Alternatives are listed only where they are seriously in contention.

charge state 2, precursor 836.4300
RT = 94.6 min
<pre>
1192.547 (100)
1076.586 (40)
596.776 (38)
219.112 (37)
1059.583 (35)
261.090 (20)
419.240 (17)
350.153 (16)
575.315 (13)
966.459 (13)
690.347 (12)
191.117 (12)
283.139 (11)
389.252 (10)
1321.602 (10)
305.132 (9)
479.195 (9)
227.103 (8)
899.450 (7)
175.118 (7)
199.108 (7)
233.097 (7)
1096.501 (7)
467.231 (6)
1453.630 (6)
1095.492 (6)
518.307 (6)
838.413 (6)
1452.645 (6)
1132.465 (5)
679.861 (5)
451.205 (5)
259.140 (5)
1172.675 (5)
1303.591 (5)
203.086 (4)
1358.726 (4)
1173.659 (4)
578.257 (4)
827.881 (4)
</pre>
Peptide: EPSPGQPSNFIVPFR
Match confidence: fairly high
Monoisotopic mass: 1670.8417 Da
Precursor mass error: +2.3 ppm
Explained intensity: 21%
Bonds covered: 6 of 14
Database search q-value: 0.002
Source protein: Basement membrane-specific heparan sulfate proteoglycan core protein (Hspg2, A0A8C2N3A8)
Location: 1046-1060
Stretches of unproven order: E1-P2, P4-Q6, P7-I11, P13-F14
What each peak is:
<pre>
1192.547 (100) (?)
1076.586 (40) (y9)
596.776 (38) (?)
219.112 (37) (?)
1059.583 (35) (?)
261.090 (20) (?)
419.240 (17) (y3)
350.153 (16) (?)
575.315 (13) (?)
966.459 (13) (?)
690.347 (12) (?)
191.117 (12) (?)
283.139 (11) (PGQ internal)
389.252 (10) (?)
1321.602 (10) (?)
305.132 (9) (?)
479.195 (9) (?)
227.103 (8) (b2)
899.450 (7) (?)
175.118 (7) (y1)
199.108 (7) (a2)
233.097 (7) (?)
1096.501 (7) (?)
467.231 (6) (?)
1453.630 (6) (?)
1095.492 (6) (?)
518.307 (6) (y4)
838.413 (6) (?)
1452.645 (6) (?)
1132.465 (5) (?)
679.861 (5) (y12 2+)
451.205 (5) (?)
259.140 (5) (?)
1172.675 (5) (?)
1303.591 (5) (?)
203.086 (4) (?)
1358.726 (4) (y12)
1173.659 (4) (?)
578.257 (4) (b6-H2O)
827.881 (4) (?)
</pre>
Looks chimeric with: FAMEPEEFDADTLR (2+), giving b2 219.112, b3 350.153, y3 389.252, b4 479.195, y5 575.315, y9 1095.492, y10 1192.547

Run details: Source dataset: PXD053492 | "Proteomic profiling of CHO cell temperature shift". The biological material was derived from Cricetulus griseus. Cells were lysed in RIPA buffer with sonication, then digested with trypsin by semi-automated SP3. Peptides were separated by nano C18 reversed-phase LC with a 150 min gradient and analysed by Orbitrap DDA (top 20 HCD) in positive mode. Digestion of the proteins employed trypsin. Measured on Orbitrap Eclipse (HCD).